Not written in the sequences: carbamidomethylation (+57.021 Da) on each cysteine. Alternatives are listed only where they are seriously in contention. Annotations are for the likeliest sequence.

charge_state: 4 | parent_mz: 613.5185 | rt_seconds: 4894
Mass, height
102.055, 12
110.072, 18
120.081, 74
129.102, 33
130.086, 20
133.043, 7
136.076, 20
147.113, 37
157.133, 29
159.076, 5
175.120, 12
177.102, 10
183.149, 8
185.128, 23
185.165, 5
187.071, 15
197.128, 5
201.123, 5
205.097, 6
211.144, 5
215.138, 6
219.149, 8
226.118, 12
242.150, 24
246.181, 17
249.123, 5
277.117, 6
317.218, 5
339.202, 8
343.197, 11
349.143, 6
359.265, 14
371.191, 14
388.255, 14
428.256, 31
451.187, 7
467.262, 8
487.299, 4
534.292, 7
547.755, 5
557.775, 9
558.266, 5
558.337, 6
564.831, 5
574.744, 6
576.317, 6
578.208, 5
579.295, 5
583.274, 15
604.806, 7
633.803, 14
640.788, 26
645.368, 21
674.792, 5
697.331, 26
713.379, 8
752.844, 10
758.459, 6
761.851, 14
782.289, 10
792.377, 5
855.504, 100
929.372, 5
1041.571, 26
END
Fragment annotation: 147.113 y1 +K | 246.181 y2 +V | 317.218 y3 +A | 576.317 y5 +CV | 713.379 y6 +H | 547.755 y9²⁺ +DEH | 583.274 y10²⁺ +A | 640.788 y11²⁺ +D | 697.331 y12²⁺ +L | 761.851 y13²⁺ +E | 578.208 b4 | 782.289 b6 +FG | 929.372 b7 +F | 129.102 y1-H2O | 130.086 y1-NH3 | 752.844 y13-H2O²⁺ | 133.043 a1 | 102.055 immonium E | 110.072 immonium H | 120.081 immonium F
Assignment: CKCEFGFELDADEHHCVAVK
Certainty: very strong, 99%
Molecular formula: C104H155N29O34S3
Monoisotopic mass: 2450.0453 Da
Bonds covered: 12 of 19
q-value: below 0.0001
Protein's organism: Mus musculus

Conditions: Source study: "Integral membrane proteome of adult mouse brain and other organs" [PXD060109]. The sample comes from Mus musculus. Sample conditions: genotype: wild type; material: kidney; extract: integral membrane fraction (carbonate-extracted); time: adult. Digestion protease: trypsin.